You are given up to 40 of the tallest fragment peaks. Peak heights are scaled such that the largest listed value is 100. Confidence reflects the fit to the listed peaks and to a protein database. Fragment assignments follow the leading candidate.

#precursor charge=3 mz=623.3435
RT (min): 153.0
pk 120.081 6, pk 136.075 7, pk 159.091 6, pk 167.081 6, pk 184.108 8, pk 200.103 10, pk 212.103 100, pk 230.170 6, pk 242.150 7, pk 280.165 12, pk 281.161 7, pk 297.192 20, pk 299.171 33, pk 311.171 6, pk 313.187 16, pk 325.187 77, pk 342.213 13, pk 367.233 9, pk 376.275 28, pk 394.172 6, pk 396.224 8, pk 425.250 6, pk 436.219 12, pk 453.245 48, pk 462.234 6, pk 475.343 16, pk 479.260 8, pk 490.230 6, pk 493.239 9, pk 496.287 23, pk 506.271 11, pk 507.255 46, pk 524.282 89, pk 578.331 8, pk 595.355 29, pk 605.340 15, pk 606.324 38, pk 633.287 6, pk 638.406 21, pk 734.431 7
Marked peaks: y1 +K(tmt) (376.275), y2 +V (475.343), y3 +Y (638.406), b3 +NAL (299.171), b4 +P (396.224), b3-H2O (281.161), F immonium (120.081), Y immonium (136.075), W immonium (159.091), cleaved tag (230.170)
Sequences that fit:
#1 NALPSFVSDWLYVK(tmt): 85%
Modified residues: a TMT 6/10/11-plex tag on K14; Elemental formula: C87[13C]4H135N18[15N]O23; Calculated mass: 1867.0083 Da; Mass error: +0.2 ppm; Intensity explained: 17%; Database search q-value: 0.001; From protein: Flavin-containing monooxygenase (LOC101086441, A0ABI7WA93); Location: 245-258; Taxon: Felis catus; Measured neutral mass: 1867.009 Da; Order taken from the database: N1-L3, S5-L11

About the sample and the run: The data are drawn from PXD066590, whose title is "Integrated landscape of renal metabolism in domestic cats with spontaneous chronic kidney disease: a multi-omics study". The biological source of the sample is Felis catus. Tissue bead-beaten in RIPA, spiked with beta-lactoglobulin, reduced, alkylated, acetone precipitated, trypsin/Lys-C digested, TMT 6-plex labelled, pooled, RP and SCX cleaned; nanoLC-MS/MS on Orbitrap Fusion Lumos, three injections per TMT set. Sample details: material: kidney medulla. Enzyme: trypsin. The measurements were made on Orbitrap Fusion Lumos.